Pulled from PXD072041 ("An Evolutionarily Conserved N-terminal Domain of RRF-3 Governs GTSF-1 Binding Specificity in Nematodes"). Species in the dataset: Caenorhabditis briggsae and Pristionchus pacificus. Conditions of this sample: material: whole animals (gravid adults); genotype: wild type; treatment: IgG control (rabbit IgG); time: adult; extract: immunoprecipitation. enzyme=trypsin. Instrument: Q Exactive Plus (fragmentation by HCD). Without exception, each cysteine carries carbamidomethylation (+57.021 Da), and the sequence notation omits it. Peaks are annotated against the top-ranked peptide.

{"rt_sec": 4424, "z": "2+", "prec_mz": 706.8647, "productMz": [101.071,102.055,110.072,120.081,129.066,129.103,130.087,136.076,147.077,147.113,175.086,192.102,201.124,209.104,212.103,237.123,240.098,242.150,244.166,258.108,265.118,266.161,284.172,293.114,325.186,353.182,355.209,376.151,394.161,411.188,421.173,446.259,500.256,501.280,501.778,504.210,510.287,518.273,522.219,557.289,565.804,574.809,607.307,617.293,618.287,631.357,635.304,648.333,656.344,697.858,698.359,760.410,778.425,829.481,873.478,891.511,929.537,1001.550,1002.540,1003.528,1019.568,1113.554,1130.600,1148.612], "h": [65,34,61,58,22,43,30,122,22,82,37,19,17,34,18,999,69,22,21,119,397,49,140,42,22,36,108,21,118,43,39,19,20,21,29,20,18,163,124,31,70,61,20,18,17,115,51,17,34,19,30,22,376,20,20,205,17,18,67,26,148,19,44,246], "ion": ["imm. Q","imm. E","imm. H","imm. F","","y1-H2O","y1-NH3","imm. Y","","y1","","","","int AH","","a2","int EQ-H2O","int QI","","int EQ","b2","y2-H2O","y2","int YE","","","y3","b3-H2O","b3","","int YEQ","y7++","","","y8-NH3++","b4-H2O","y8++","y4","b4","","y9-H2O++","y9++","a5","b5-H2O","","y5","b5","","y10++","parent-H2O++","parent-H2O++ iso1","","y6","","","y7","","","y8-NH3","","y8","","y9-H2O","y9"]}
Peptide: TYEQIFLYAHK, probability 0.99
Modifications: none; Matched intensity: 90%; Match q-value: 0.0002; Protein match: Uncharacterized protein (WBGene00112426, A0A2A6CCN8); Protein's organism: Pristionchus pacificus; Residues whose order the peaks leave open: none